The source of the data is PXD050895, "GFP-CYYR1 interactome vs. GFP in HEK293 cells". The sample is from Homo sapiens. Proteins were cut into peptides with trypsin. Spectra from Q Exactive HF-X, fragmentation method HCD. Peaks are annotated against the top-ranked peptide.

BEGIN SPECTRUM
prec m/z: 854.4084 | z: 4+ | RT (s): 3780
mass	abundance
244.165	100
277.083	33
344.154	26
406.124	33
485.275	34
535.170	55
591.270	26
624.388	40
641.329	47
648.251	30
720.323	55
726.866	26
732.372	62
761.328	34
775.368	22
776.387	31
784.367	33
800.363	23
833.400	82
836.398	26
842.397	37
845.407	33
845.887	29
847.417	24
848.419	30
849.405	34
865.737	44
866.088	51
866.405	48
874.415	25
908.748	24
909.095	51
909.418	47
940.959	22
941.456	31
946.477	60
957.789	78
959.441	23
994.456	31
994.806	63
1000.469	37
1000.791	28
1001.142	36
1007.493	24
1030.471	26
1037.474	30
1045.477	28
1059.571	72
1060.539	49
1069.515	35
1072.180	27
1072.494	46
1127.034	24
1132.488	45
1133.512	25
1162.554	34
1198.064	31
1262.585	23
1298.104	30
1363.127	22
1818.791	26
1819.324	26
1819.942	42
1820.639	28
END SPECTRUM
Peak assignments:
  244.165 y4(2+)
  957.789 y25(3+)
  1060.539 y18-H2O(2+)
  866.405 b16-NH3(2+)
  865.737 y23(3+)
  624.388 y5
  1000.469 y26(3+)
  1069.515 y18(2+)
  1162.554 b11
  784.367 y13(2+)
  941.456 y16(2+) 13C
  1198.064 y21(2+)
  1298.104 y23(2+)
  1072.180 y28(3+)
  344.154 internal SQQ
  1030.471 b19-NH3(2+)
  726.866 y12(2+)
  1127.034 y19(2+)
  908.748 y24(3+)
  1262.585 y22(2+)
  940.959 y16(2+)
  775.368 y20(3+)
Likeliest peptide: VTSQQFEAEAADEKDVVDNDEGNWLHAIKR
How sure: 0.90
Formula: C146H224N42O53; Precursor mass error: -2.3 ppm; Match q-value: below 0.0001; From protein: Tetratricopeptide repeat protein 33 (TTC33, Q6PID6); Protein's organism: Homo sapiens; Precursor neutral mass: 3413.604 Da; Residues the ladder does not order: V1-T2, S3-Q4, E13-K14, D15-V17, N19-L25, A27-R30